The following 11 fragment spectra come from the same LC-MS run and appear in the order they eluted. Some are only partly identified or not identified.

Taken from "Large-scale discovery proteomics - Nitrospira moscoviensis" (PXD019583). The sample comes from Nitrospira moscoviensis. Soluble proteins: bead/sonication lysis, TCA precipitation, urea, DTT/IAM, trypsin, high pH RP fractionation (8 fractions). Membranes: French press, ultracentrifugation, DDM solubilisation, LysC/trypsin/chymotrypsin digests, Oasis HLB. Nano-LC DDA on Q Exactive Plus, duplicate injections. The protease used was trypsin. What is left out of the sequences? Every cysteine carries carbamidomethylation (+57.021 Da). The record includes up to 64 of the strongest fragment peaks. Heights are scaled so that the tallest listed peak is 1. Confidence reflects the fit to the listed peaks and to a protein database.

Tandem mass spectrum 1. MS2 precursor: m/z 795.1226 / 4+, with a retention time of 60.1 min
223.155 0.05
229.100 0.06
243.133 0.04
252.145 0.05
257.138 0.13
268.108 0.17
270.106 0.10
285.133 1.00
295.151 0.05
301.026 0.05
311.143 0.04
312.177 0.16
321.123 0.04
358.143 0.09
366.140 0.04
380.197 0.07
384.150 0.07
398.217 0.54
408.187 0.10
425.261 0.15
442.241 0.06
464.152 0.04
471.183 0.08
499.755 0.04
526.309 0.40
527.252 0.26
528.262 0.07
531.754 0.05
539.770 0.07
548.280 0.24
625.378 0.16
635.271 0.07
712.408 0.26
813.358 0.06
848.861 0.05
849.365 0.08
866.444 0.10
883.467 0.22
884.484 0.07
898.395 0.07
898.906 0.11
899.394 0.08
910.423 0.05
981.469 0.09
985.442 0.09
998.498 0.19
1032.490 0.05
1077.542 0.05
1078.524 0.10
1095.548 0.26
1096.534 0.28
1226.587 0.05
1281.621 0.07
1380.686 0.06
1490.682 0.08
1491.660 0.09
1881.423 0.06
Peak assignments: 312.18 y2 +HR; 425.26 y3 +I; 526.31 y4 +T; 625.38 y5 +V; 712.41 y6 +S; 883.47 y8 +GN; 442.24 y8++; 998.50 y9 +D; 499.76 y9++; 1095.55 y10 +P; 548.28 y10++; 1281.62 y12 +AD; 1380.69 y13 +V; 285.13 b2 +FH; 398.22 b3 +L; 527.25 b4 +E; 985.44 b8; 813.36 b13++; 848.86 b14++ +A; 898.40 b15++ +V; 295.15 y2-NH3; 866.44 y8-NH3; 981.47 y9-NH3; 1077.54 y10-H2O; 1078.52 y10-NH3; 539.77 y10-NH3++; 257.14 a2; 229.10 int. PM; 243.13 int. LE; 270.11 int. PDG; 358.14 int. EPM; 384.15 int. PDGN; 471.18 int. PDGNS; 849.37 b14++ M+1
Possible sequences:
1. FHLEPMETPVCHM(+15.99)AVVADPDGNSVTIHR isolated at M+2: probable
Theoretical neutral mass: 3174.4685 Da; Matched intensity: 75%; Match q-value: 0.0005; Source protein: Putative Lactoylglutathione lyase (NITMOv2_0453, A0A0K2G7P0); Taxon: Nitrospira moscoviensis; Neutral mass: 3176.461 Da (M+2 peak)

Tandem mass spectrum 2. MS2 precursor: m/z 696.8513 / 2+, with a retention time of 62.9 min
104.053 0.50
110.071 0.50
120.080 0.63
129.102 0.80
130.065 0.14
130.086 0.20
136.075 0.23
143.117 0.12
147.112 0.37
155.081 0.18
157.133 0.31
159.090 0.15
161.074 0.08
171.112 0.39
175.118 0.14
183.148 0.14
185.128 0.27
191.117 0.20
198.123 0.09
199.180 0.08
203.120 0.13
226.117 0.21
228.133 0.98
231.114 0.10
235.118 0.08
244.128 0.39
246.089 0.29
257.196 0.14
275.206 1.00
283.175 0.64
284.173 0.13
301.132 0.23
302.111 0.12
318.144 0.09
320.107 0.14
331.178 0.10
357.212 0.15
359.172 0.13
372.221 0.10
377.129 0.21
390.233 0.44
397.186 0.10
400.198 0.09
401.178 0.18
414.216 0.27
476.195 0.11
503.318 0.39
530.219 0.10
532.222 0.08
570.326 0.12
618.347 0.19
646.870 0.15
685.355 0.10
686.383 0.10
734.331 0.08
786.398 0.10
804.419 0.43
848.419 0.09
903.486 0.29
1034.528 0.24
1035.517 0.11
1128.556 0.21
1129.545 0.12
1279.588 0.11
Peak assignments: 147.11 y1 +K; 275.21 y2 +K; 390.23 y3 +N(+0.98); 503.32 y4 +L; 618.35 y5 +D; 804.42 y6 +W; 903.49 y7 +V; 1034.53 y8 +M; 171.11 b2 +LG; 228.13 b3 +G; 359.17 b4 +M; 129.10 y1-H2O; 130.09 y1-NH3; 257.20 y2-H2O; 372.22 y3-H2O; 143.12 a2; 331.18 a4; 246.09 int. GGM; 320.11 int. GMM; 357.21 int. LN(+0.98)K; 377.13 int. GGMM; 401.18 int. VWD; 530.22 int. WDLN(+0.98); 532.22 int. MVWD; 104.05 imm(M); 159.09 imm(W)
Possible sequences:
1. LGGMMVWDLN(+0.98)KK: confident
Theoretical neutral mass: 1391.6941 Da; Precursor error: -4.4 ppm; Matched intensity: 54%; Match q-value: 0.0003; Neutral mass: 1391.688 Da

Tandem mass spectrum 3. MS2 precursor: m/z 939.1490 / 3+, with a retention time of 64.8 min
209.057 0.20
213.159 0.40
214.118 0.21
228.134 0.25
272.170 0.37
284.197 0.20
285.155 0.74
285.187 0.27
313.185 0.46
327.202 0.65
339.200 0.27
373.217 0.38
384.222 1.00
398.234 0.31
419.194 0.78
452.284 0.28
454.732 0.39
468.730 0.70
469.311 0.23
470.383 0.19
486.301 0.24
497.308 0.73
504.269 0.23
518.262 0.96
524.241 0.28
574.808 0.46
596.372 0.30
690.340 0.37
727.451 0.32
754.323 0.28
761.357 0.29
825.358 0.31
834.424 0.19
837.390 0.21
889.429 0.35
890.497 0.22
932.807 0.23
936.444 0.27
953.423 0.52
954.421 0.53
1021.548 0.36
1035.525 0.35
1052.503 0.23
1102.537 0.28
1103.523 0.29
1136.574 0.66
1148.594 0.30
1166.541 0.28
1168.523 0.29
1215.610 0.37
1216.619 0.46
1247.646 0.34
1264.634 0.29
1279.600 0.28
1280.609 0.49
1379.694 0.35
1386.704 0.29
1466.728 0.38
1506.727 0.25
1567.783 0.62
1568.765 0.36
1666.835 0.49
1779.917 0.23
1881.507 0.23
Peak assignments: 272.17 y2 +PR; 373.22 y3 +T; 486.30 y4 +L; 727.45 y6 +QL; 890.50 y7 +Y; 1021.55 y8 +M; 1136.57 y9 +D; 1379.69 y11 +DK; 690.34 y11++; 1466.73 y12 +S; 1567.78 y13 +T; 1666.84 y14 +V; 1779.92 y15 +I; 837.39 b8; 419.19 b8++; 936.44 b9 +V; 468.73 b9++; 1035.53 b10 +V; 518.26 b10++; 1148.59 b11 +I; 574.81 b11++; 1247.65 y10-NH3; 932.81 precursor-H2O+++
Possible sequences:
1. KAEQAGHDVVIVTSDKDMYQLLTPR isolated at M+1: confident
Theoretical neutral mass: 2813.4382 Da; Matched intensity: 40%; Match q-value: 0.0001; Source protein: DNA polymerase I (polA, A0A0K2GIU7); Taxon: Nitrospira moscoviensis; Neutral mass: 2814.425 Da (M+1 peak)

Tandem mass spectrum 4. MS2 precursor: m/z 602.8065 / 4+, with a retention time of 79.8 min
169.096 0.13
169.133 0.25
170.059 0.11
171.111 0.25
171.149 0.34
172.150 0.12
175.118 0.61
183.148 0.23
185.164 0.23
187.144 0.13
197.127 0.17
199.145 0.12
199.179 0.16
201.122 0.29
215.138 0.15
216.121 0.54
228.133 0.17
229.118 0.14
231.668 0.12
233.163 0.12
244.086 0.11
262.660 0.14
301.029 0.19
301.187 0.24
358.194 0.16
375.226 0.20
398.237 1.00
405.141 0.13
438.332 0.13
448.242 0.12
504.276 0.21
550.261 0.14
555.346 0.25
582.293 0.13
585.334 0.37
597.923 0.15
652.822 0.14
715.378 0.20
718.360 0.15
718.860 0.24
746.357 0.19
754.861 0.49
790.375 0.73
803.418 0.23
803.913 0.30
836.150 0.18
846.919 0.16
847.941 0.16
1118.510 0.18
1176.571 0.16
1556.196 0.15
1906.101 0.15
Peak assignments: 175.12 y1 +R; 504.28 y4 +EVT; 1118.51 y9; 754.86 y12++ +SFR; 790.38 y13++ +A; 846.92 y14++ +I; 555.35 b5; 715.38 b6 +C; 358.19 b6++
Possible sequences:
1. KVDLVCIASFRPDCLEEVTR isolated at M+1: probable
Theoretical neutral mass: 2406.2036 Da; Matched intensity: 25%; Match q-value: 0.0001; Source protein: Spore protein YkvP/CgeB glycosyl transferase-like domain-containing protein (NITMOv2_3517, A0A0K2GGE9); Taxon: Nitrospira moscoviensis; Neutral mass: 2407.197 Da (M+1 peak)

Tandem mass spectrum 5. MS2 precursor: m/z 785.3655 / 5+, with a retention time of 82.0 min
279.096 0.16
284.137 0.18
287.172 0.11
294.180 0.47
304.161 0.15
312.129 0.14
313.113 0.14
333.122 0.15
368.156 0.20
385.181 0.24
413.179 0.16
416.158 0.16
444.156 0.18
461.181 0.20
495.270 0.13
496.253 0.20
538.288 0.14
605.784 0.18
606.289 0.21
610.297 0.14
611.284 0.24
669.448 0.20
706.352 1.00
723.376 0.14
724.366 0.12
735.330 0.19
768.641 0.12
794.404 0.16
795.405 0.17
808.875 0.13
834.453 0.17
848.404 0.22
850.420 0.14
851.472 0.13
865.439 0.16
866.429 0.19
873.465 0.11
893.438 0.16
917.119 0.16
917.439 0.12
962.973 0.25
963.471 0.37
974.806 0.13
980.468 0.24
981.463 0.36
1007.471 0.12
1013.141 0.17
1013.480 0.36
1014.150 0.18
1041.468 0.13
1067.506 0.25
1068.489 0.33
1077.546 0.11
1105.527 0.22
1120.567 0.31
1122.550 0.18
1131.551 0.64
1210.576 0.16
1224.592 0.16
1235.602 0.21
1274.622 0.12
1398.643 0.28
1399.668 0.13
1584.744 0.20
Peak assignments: 294.18 y2 +FK; 706.35 y5 +PWE; 834.45 y6 +K; 1120.57 y9 +GTQ; 1235.60 y10 +D; 1584.74 y12 +WY; 1131.55 y18++; 1274.62 y21++ +TGK; 974.81 y25+++; 1013.14 y26+++ +D; 1067.51 y27+++ +Y; 461.18 b5; 848.40 y13-NH3++; 1122.55 y18-H2O++; 312.13 b4-H2O; 313.11 b4-NH3; 444.16 b5-NH3; 287.17 int. TGK; 333.12 int. SNM; 413.18 int. PWE; 1013.48 y26+++ M+1
Possible sequences:
1. GASNMFLYDSSAETGKPLTTHQWYDGTQKPWEFK isolated at M+2: probable
Theoretical neutral mass: 3919.8152 Da; Matched intensity: 41%; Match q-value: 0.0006; Source protein: Exo-alpha-sialidase (NITMOv2_0447, A0A0K2G7E8); Taxon: Nitrospira moscoviensis; Neutral mass: 3921.791 Da (M+2 peak)

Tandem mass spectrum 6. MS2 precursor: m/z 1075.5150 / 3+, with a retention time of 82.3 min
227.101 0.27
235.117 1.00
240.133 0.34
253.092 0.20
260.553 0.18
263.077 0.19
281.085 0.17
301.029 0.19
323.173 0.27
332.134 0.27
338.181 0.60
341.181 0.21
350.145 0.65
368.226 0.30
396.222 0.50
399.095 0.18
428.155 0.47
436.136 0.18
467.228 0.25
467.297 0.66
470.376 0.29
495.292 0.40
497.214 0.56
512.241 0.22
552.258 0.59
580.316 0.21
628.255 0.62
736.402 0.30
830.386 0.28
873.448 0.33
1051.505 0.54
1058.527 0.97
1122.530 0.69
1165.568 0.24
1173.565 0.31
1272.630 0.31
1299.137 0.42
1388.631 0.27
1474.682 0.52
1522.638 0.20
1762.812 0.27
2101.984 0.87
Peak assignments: 338.18 y2 +YR; 467.23 y3 +E; 580.32 y4 +L; 736.40 y6 +GV; 873.45 y7 +H; 1058.53 y9 +GQ; 1173.57 y10 +D; 1272.63 y11 +V; 1474.68 y13 +SD; 2101.98 y20; 1051.51 y20++; 235.12 b2 +PH; 350.15 b3 +D; 497.21 b4 +F; 628.26 b5 +M; 512.24 b10++; 1122.53 b11 +V; 332.13 b3-H2O; 240.13 int. PAA; 253.09 int. HD; 341.18 int. PAAT; 396.22 int. PGLAG; 495.29 int. PGLAGV
Possible sequences:
1. PHDFMPGLAGVPAATSSISDVDGQHGVLEYR isolated at M+1: confident
Theoretical neutral mass: 3222.5404 Da; Matched intensity: 66%; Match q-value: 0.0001; Source protein: Citrate synthase (gltA, A0A0K2GD35); Taxon: Nitrospira moscoviensis; Neutral mass: 3223.523 Da (M+1 peak)

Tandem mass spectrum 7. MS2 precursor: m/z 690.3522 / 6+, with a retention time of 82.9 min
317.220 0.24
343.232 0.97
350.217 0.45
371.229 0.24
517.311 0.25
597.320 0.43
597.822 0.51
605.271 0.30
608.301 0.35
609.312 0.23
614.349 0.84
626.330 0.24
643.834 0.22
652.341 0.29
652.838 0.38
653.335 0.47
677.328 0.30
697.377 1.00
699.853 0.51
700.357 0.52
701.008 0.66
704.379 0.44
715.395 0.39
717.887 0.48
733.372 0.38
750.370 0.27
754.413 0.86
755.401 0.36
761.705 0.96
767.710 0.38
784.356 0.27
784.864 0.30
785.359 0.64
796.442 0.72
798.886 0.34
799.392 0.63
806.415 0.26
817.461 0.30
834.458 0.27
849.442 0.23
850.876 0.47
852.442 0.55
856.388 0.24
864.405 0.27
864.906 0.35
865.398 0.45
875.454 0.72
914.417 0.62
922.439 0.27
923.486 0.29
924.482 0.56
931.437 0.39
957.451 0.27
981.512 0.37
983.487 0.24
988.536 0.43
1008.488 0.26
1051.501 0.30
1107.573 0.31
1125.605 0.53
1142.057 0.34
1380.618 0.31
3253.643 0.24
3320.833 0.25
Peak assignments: 317.22 y3 +VAK; 614.35 y6 +PAE; 715.40 y7 +T; 852.44 y8 +H; 923.49 y9 +A; 597.32 y12++ +AQA; 717.89 y14++ +LQ; 371.23 b3 +LKE; 931.44 b16++; 677.33 b18+++ +PA; 701.01 b19+++ +A; 1107.57 b20++ +L; 767.71 b21+++ +S; 981.51 b27+++; 697.38 y7-H2O; 834.46 y8-H2O; 652.34 y13-H2O++; 652.84 y13-NH3++; 922.44 b16-H2O++; 1142.06 b21-H2O++; 343.23 a3; 597.82 y12++ M+1; 653.34 y13-NH3++ M+1; 924.48 y9 M+1
Possible sequences:
1. LKEQGYALTAFYDSHHPAALSLASELQAQAAHTPAEVAK isolated at M+2: likely
2. LKEQ(+0.98)GYALTAFYDSHHPAALSLASELQAQAAHTPAEVAK isolated at M+1: unlikely
A deamidated peptide is hard to tell from a heavier isotope of the unmodified one.
Source protein: Putative 3-hydroxyisobutyrate dehydrogenase (NITMOv2_2331, A0A0K2GCR0); Taxon: Nitrospira moscoviensis; Neutral mass: 4136.070 Da (M+2 peak)

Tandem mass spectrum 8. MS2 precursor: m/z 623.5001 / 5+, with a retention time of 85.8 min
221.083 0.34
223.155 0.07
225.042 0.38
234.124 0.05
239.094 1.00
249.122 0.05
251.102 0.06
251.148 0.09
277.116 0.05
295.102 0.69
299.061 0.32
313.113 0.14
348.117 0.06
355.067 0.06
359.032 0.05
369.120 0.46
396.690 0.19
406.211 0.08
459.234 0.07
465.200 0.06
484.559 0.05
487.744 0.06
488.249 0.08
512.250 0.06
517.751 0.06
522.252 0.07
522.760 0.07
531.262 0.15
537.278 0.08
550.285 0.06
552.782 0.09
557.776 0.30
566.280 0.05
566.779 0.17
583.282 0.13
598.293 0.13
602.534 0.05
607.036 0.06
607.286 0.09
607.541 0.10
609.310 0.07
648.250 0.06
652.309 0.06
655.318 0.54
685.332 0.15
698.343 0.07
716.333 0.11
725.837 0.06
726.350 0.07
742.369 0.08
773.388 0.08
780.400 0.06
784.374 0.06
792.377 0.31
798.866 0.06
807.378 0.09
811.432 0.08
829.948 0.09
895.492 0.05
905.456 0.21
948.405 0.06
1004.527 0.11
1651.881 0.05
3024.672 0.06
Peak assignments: 598.29 y4; 655.32 y5 +G; 792.38 y6 +H; 396.69 y6++; 905.46 y7 +L; 1004.53 y8 +V; 685.33 y11++ +DSY; 648.25 b6-H2O; 725.84 b13-NH3++
Possible sequences:
1. QSFESSLAHLHTEYLDSYVLHGPYYR isolated at M+1: possible
Neutral mass: 3112.464 Da (M+1 peak)

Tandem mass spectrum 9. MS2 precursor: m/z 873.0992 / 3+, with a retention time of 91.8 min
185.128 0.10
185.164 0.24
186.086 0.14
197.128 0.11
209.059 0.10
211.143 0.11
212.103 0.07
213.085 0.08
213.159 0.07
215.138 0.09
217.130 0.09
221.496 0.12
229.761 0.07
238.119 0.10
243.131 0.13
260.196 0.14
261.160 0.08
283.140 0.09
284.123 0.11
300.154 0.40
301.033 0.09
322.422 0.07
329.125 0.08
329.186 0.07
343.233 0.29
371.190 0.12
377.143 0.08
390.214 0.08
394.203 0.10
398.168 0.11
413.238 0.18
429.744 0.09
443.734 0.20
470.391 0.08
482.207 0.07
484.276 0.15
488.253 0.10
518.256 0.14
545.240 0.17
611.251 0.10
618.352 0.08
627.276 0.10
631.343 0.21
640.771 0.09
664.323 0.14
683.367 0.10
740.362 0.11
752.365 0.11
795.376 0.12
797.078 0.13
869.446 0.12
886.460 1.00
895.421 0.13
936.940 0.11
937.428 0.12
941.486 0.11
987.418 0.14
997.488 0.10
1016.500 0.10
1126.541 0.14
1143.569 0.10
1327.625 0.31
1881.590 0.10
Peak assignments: 260.20 y2 +IK; 631.34 y5 +NQE; 886.46 y8 +PGT; 443.73 y8++; 1143.57 y10 +QE; 795.38 y14++; 936.94 y17++ +PAN(+0.98); 300.15 b3 +GLE; 413.24 b4 +I; 869.45 y8-NH3; 997.49 y9-H2O; 1126.54 y10-NH3; 284.12 int. PAN(+0.98); 371.19 int. QEI; 377.14 int. N(+0.98)NF; 398.17 int. PAN(+0.98)N
Possible sequences:
1. GLEILAFPAN(+0.98)NFGQQEPGTNQEIK isolated at M+1: possible
2. GLEILAFPANN(+0.98)FGQQEPGTNQEIK isolated at M+1: unlikely
Source protein: Glutathione peroxidase (gpo, A0A0K2GAD2); Taxon: Nitrospira moscoviensis; Neutral mass: 2616.276 Da (M+1 peak)

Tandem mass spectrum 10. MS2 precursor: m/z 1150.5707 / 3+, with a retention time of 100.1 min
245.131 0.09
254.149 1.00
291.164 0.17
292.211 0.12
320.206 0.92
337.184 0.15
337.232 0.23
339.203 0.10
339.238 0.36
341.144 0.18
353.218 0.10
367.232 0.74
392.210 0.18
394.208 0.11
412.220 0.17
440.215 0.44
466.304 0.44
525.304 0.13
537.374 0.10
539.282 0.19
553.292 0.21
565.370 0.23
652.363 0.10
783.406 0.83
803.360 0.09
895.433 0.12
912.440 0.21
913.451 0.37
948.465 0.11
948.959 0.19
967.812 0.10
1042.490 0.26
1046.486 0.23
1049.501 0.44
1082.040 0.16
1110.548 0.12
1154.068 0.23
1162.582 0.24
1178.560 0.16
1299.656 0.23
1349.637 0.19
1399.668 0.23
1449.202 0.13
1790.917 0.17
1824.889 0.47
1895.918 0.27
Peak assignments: 291.16 y3 +SGK; 392.21 y4 +T; 539.28 y5 +F; 783.41 y7 +PF; 912.44 y8 +E; 1049.50 y9 +H; 1162.58 y10 +I; 1824.89 y16; 1895.92 y17 +A; 948.47 y17++; 1082.04 y20++ +PGI; 1110.55 y21++ +G; 1154.07 y22++ +S; 1349.64 y25++ +FED; 341.14 b4; 440.22 b5 +V; 553.29 b6 +I; 652.36 b7 +V; 412.22 a5; 525.30 a6; 254.15 int. PGV; 339.20 int. PGIA; 367.23 int. PGVI; 466.30 int. PGVIV; 565.37 int. PGVIVV; 913.45 y8 M+1; 948.96 y17++ M+1
Possible sequences:
1. GEPGVIVVFEDSGPGIAPEDLAHIHEPFFTSGK isolated at M+1: confident
Theoretical neutral mass: 3447.6987 Da; Matched intensity: 67%; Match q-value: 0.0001; Source protein: histidine kinase (NITMOv2_3002, A0A0K2GFP7); Taxon: Nitrospira moscoviensis; Neutral mass: 3448.690 Da (M+1 peak)

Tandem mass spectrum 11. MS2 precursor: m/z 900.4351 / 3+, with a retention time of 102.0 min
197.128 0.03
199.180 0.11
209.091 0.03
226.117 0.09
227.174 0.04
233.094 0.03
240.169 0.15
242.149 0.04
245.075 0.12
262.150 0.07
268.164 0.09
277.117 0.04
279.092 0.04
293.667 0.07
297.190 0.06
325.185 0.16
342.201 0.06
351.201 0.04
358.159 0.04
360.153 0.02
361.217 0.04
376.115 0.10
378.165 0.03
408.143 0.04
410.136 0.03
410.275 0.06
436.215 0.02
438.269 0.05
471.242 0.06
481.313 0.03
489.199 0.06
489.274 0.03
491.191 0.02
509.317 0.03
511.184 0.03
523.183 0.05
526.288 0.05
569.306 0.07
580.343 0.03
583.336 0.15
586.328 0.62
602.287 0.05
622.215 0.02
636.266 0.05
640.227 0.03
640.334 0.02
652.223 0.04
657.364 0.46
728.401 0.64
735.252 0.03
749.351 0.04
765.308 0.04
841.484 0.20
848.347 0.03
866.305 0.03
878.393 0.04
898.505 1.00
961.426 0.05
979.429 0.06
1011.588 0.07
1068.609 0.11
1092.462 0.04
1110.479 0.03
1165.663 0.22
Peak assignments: 262.15 y2 +SR; 361.22 y3 +V; 489.27 y4 +Q; 586.33 y5 +P; 293.67 y5++; 657.36 y6 +A; 728.40 y7 +A; 841.48 y8 +L; 898.51 y9 +G; 1011.59 y10 +I; 1068.61 y11 +G; 1165.66 y12 +P; 583.34 y12++; 227.17 b2 +LI; 342.20 b3 +D; 471.24 b4 +E; 602.29 b5 +M; 749.35 b6 +F; 878.39 b7 +E; 569.31 y5-NH3; 640.33 y6-NH3; 961.43 b8-H2O; 199.18 a2; 226.12 int. PQ; 242.15 int. GLA; 245.08 int. DE; 268.16 int. PGI; 277.12 int. FE; 325.19 int. PQV; 358.16 int. IDE; 360.15 int. FET-H2O; 376.12 int. DEM; 378.17 int. FET; 438.27 int. PGIGL; 489.20 int. IDEM; 523.18 int. DEMF
Possible sequences:
1. LIDEMFETM(+15.99)YDEPGIGLAAPQVSR isolated at M+1: probable
Theoretical neutral mass: 2697.2666 Da; Matched intensity: 82%; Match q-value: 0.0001; Source protein: Peptide deformylase (def, A0A0K2GCZ5); Taxon: Nitrospira moscoviensis; Neutral mass: 2698.283 Da (M+1 peak)